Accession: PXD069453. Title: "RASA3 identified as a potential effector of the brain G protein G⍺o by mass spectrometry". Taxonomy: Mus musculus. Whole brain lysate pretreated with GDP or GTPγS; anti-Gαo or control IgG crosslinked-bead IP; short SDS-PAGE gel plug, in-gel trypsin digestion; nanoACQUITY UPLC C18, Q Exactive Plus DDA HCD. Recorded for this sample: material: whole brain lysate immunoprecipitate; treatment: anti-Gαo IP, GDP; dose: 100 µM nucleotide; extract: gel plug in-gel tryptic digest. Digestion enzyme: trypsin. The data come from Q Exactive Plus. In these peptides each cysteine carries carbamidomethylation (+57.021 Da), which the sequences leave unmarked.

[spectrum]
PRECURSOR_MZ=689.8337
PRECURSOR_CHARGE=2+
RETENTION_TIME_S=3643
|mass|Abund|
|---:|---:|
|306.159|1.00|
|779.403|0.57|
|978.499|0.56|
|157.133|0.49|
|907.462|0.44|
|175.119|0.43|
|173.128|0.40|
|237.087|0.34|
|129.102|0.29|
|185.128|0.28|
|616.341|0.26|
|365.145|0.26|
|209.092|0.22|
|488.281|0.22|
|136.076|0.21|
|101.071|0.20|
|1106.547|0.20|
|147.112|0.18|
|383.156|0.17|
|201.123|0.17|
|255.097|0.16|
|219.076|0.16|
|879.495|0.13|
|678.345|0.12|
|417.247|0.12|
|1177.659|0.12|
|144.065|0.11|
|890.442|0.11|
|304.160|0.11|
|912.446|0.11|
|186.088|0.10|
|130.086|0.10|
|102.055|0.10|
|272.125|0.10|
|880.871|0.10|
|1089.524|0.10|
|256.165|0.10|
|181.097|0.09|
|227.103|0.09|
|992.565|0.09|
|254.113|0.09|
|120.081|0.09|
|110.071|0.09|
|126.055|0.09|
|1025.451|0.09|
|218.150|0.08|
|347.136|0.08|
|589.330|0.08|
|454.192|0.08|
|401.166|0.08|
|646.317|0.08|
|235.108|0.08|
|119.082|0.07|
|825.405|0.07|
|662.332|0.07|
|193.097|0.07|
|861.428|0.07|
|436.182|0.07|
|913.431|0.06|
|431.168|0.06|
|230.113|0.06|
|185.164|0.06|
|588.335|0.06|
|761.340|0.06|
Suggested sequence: [Acetyl]-ETQAQYQALER (prob. 0.75)
Observed mass: 1377.653 Da
Peak assignments: 779.403 y6; 978.499 y8; 907.462 y7; 175.119 y1; 616.341 y5; 488.281 y4; 136.076 immonium Y; 101.071 immonium Q; 1106.547 y9; 383.156 b3-H2O; 255.097 b2-H2O; 417.247 y3; 144.065 a1; 890.442 y7-NH3; 304.160 y2; 102.055 immonium E; 1089.524 y9-NH3; 454.192 b4-H2O; 401.166 b3